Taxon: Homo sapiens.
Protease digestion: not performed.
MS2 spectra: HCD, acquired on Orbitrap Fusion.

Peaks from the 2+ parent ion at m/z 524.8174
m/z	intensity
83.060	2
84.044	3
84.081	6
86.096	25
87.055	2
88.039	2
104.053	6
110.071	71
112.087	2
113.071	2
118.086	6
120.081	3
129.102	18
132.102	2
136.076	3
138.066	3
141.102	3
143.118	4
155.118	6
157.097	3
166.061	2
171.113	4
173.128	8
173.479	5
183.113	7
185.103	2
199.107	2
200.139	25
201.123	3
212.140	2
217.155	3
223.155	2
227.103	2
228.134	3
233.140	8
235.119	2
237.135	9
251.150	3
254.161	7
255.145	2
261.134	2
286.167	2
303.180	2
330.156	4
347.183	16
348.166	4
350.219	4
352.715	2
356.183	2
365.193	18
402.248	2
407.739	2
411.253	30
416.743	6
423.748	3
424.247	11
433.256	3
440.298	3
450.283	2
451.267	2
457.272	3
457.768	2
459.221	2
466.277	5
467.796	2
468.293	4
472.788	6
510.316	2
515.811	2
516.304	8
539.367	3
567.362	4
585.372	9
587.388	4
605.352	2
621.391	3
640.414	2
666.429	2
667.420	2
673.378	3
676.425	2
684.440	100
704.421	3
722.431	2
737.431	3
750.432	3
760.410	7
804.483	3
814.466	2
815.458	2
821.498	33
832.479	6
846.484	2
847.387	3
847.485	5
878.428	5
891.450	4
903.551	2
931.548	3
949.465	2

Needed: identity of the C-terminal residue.
That is valine (V).

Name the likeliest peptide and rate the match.
1. NLHPRLTVV, probability 99%

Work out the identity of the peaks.
imm. L/I (86.096), a1 (87.055), imm. H (110.071), imm. R-17 (112.087), y1 (118.086), internal-TV-28 (173.128), internal-TV-18 (183.113), a2 (200.139), internal-TV (201.123), y2 (217.155), internal-LH-28 (223.155), b2 (228.134), internal-HP (235.119), internal-LH (251.150), internal-PR (254.161), b3-18 (347.183), b3-17 (348.166), b3 (365.193), y7-18(2+) (402.248), b7-18(2+) (407.739), y7(2+) (411.253), b7(2+) (416.743), b8-18(2+) (457.272), b8-17(2+) (457.768), b8(2+) (466.277), y8(2+) (467.796), internal-PRLT (468.293), parent-18(2+) (515.811), parent-17(2+) (516.304), internal-PRLTV (567.362), y5 (587.388), y6-18 (666.429), y6-17 (667.420), y6 (684.440), a7 (804.483), b7-18 (814.466), b7-17 (815.458), y7 (821.498), b7 (832.479), a8 (903.551), b8 (931.548)
Likely also present: GVMSYVRHV (2+), giving b2 (157.097), y2 (255.145), y4 (510.316), y5 (673.378), y6 (760.410), y7 (891.450)